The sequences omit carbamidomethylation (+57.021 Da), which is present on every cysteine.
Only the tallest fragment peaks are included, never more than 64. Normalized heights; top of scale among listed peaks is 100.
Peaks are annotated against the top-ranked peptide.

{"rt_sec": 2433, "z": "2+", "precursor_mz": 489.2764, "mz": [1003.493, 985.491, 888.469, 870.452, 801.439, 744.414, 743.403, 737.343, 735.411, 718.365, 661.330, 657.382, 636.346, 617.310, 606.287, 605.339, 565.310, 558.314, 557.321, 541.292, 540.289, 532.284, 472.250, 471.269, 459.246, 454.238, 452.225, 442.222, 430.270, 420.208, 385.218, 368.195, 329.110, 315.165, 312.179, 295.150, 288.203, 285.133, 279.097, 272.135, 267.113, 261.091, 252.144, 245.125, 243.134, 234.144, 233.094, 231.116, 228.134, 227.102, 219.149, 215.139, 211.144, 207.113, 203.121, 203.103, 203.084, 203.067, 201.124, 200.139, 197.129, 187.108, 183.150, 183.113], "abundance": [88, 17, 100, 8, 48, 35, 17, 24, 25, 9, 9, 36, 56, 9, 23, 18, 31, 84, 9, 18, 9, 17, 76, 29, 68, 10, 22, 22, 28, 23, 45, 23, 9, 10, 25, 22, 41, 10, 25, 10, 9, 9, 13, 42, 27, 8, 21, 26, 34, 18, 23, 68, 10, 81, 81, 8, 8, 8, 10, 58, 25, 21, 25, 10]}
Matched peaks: a_2+ at 215.139 | b_2+ at 243.134 | y_2-NH3+ at 272.135 | y_3+ at 452.225 | y_4+ at 565.310 | y_5+ at 636.346 | y_6+ at 735.411
Possible identities:
1. ELVALYNR (very likely, 90%)
Modifications: none
Elemental formula: C44H72N12O13
Calculated monoisotopic mass: 976.5342 Da
Mass error: +4.2 ppm
Bonds covered: 4 of 7
Protein: V-type proton ATPase subunit C (LMXM_18_0560, E9ARJ3)

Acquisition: The sample was prepared from Leishmania mexicana MHOM/GT/2001/U1103. The proteins underwent trypsin digestion. Acquisition: HCD on Q Exactive.